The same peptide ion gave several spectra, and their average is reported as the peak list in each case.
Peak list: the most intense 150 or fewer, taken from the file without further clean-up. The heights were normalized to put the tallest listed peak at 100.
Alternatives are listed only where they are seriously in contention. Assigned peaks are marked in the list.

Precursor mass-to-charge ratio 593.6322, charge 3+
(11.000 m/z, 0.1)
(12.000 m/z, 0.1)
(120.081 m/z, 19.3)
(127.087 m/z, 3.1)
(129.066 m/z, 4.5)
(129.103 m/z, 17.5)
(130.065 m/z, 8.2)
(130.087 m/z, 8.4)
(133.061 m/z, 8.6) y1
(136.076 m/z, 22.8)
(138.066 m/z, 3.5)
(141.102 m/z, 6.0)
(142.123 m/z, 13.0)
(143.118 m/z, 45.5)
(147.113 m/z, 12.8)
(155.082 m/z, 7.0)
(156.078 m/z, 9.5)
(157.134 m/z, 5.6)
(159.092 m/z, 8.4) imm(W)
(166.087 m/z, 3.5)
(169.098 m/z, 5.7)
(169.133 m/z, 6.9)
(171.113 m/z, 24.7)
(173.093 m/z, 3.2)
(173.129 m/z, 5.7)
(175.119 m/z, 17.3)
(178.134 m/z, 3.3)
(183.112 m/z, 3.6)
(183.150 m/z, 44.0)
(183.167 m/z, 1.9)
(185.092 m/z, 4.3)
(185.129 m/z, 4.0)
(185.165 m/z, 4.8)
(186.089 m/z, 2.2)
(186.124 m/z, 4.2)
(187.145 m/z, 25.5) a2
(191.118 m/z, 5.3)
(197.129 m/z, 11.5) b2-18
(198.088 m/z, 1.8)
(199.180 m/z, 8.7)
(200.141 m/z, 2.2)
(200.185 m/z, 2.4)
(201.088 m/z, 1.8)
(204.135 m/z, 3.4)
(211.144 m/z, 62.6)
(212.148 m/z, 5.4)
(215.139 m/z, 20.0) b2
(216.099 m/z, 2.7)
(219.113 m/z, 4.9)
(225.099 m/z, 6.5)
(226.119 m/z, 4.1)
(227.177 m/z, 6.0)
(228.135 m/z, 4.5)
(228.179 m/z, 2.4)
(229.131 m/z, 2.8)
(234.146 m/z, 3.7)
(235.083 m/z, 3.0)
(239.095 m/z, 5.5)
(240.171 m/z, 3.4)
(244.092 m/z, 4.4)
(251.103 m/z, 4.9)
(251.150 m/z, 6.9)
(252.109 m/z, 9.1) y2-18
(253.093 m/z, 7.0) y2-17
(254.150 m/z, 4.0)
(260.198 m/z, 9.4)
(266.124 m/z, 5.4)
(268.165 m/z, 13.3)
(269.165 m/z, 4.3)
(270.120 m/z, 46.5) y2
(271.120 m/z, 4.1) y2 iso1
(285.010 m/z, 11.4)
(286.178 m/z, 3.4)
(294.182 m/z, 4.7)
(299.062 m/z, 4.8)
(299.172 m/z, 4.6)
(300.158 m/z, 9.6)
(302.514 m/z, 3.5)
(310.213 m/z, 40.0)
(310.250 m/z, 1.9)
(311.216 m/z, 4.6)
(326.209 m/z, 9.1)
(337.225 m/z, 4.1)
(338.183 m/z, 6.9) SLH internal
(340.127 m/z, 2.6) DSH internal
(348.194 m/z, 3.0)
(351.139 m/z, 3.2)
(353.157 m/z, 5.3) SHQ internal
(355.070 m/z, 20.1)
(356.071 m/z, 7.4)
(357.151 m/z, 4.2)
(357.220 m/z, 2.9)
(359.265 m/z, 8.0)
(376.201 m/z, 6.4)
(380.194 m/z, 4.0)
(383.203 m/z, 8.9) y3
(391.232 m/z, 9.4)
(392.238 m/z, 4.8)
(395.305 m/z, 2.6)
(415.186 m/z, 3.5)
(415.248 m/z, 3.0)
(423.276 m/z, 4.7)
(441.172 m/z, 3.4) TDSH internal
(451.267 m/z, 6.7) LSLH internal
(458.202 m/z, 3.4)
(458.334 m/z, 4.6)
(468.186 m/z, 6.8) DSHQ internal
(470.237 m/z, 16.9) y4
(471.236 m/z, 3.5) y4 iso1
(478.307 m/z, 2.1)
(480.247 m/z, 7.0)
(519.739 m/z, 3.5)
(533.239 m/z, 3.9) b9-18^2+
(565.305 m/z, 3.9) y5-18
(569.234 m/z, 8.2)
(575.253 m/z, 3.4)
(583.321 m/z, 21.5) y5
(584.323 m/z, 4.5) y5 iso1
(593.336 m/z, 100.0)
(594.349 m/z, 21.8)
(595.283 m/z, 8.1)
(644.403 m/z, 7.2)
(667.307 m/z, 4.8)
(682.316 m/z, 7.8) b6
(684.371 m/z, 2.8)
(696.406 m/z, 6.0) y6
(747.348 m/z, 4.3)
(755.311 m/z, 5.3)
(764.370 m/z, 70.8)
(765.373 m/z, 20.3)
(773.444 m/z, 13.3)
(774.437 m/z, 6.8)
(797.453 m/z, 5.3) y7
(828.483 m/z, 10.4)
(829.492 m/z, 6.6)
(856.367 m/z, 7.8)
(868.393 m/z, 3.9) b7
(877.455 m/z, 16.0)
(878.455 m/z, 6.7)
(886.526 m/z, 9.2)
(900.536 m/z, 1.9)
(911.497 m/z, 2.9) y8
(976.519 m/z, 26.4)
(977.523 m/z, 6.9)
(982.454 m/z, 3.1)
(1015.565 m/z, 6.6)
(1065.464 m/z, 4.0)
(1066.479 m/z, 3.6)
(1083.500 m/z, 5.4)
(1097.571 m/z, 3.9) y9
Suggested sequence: ITDSHQWNTLLSLHN, probability 99%
Modified residues: none
Chemical formula: C78H119N23O25
Theoretical neutral mass: 1777.8747 Da
Species: Escherichia coli

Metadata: Sample: Escherichia coli. Tandem mass spectra were obtained by HCD.